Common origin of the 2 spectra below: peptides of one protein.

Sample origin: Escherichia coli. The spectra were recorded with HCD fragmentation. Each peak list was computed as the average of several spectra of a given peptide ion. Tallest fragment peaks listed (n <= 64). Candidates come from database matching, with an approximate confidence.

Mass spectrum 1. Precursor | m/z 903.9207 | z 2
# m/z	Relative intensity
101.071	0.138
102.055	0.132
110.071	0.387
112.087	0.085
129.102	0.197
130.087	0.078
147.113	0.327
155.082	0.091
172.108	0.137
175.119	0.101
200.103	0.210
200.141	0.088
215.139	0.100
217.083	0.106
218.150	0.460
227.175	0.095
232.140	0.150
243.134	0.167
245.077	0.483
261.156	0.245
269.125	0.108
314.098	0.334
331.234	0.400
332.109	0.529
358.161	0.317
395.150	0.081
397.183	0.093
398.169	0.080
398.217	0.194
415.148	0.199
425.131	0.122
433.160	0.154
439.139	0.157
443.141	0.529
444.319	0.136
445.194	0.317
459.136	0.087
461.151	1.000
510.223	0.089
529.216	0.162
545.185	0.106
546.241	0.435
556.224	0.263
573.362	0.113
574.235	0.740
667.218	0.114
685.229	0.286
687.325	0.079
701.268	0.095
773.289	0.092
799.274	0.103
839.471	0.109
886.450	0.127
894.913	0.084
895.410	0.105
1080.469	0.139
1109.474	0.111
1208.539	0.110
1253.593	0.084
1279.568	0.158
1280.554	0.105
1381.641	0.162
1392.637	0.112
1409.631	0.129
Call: QASQLAQSASDTAQHGGK with a sodium ion in place of a proton (+21.982 Da); the site is not settled
Confidence in the match: confident, 99%
Peak annotations:
a1	101.07
immonium H	110.07
y1-H2O	129.10
y1-NH3	130.09
y1	147.11
a2	172.11
b2	200.10
y3	261.16
b3-H2O	269.13
b4-H2O	397.18
b4-NH3	398.17
y4	398.22
precursor-H2O^2+	894.91
precursor-NH3^2+	895.41
y11	1080.47
y12	1208.54
y13	1279.57
y13 M+1	1280.55
a14	1381.64
b14	1409.63

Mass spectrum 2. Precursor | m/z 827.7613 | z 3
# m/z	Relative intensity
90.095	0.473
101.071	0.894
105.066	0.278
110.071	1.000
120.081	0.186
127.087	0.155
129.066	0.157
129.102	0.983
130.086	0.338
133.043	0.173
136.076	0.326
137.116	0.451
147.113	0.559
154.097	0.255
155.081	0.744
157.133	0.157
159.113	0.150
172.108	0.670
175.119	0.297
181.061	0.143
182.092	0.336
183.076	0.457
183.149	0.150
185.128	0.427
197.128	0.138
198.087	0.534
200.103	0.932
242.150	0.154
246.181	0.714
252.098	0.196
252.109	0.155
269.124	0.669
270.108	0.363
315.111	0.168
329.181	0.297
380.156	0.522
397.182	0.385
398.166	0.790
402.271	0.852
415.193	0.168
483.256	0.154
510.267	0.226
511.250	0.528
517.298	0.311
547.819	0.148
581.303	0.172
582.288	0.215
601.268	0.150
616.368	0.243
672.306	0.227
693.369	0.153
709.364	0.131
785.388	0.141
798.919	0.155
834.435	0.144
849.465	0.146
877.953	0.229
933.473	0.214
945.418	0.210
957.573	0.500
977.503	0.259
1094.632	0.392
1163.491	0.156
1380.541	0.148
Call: QASQLAQSASDTAQHGGKVVDGVVK
Confidence in the match: confident, 99%
Peak annotations:
a1	101.07
immonium H	110.07
y1-H2O	129.10
y1-NH3	130.09
y1	147.11
LA-CO internal	157.13
a2	172.11
b2-H2O	182.09
b2-NH3	183.08
LA internal	185.13
b2	200.10
QL internal	242.15
y2	246.18
HGG internal	252.11
b3-H2O	269.12
b3-NH3	270.11
SQL internal	329.18
b4-H2O	397.18
b4-NH3	398.17
y4	402.27
b4	415.19
b5-H2O	510.27
b5-NH3	511.25
y5	517.30
y11^2+	547.82
b6-H2O	581.30
b6-NH3	582.29
y6	616.37
b7-H2O	709.36
y16^2+	798.92
y17^2+	834.44
y18^2+	877.95
y10	957.57
y20^2+	977.50
y11	1094.63

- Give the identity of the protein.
  Methyl-accepting chemotaxis protein II (tar, P07017).

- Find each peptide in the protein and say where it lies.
  QASQLAQSASDTAQHGGK (323-340), QASQLAQSASDTAQHGGKVVDGVVK (323-347).

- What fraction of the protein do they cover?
  Out of 553 residues, 25; that is 5%.